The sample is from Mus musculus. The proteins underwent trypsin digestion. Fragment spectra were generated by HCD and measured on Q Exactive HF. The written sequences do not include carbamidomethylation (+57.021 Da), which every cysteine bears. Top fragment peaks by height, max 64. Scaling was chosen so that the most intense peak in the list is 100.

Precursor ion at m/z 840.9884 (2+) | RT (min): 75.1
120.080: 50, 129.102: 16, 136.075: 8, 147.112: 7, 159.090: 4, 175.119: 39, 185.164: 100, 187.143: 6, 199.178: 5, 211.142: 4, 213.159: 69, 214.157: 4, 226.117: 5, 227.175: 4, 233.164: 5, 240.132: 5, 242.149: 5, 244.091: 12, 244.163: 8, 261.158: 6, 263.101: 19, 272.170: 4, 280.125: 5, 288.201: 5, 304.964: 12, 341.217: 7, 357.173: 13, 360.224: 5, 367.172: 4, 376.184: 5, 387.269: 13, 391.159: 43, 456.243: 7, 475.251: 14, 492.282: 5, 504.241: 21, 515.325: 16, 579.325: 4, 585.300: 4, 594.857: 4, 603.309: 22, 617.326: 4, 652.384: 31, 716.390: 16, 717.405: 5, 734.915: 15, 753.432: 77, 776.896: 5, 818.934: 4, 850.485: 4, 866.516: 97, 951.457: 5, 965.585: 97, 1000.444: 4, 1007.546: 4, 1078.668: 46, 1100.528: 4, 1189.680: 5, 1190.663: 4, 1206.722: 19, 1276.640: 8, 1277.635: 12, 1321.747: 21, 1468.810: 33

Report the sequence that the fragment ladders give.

The precursor m/z of 840.9884 at charge 2+ translates to a neutral mass of 1679.962 Da.

y ladder as read from the C-terminus, with water plus a proton (19.018) as the base:
y1 175.119: +156.101 = R
y2 288.201: +113.082 = L/I
y3 387.269: +99.068 = V
y4 515.325: +128.056 = Q
y5 652.384: +137.059 = H
y6 753.432: +101.048 = T
y7 866.516: +113.084 = L/I
y8 965.585: +99.069 = V
y9 1078.668: +113.083 = L/I
y10 1206.722: +128.054 = Q
y11 1321.747: +115.025 = D
y12 1468.810: +147.063 = F
Last y ion to whole peptide (MH+): 212.16 = a gap that could be L/I + V

Series: b; read from: N-terminus; start: a proton (1.007):
b2 213.159: +212.152 = a gap that could be L/I + V
b3 360.224: +147.065 = F
b4 475.251: +115.027 = D
b5 603.309: +128.058 = Q
b6 716.390: +113.081 = L/I

So far the sequence reads [212.152]FDQLVLTHQVLR, with masses in place of the unread parts. L stands for leucine or isoleucine, which have the same mass.

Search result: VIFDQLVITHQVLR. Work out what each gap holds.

212.152 Da is VI, whose residues add up to 212.152.
Its calculated mass is 1679.972 Da, and the precursor gives 1679.962.

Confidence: 0.99
Peaks accounted for: 175.119 = y1 | 288.201 = y2 | 387.269 = y3 | 515.325 = y4 | 652.384 = y5 | 753.432 = y6 | 866.516 = y7 | 965.585 = y8 | 1078.668 = y9 | 1206.722 = y10 | 1321.747 = y11 | 1468.810 = y12 | 734.915 = y12²⁺ | 213.159 = b2 | 360.224 = b3 | 475.251 = b4 | 603.309 = b5 | 716.390 = b6 | 1189.680 = y10-NH3 | 594.857 = y10-H2O²⁺ | 585.300 = b5-H2O | 185.164 = a2 | 233.164 = internal IF-CO | 242.149 = internal QL | 244.091 = internal DQ | 261.158 = internal IF | 263.101 = internal FD | 341.217 = internal QLV | 357.173 = internal DQL | 367.172 = internal THQ | 376.184 = internal IFD | 391.159 = internal FDQ | 456.243 = internal DQLV | 504.241 = internal IFDQ | 120.080 = immonium F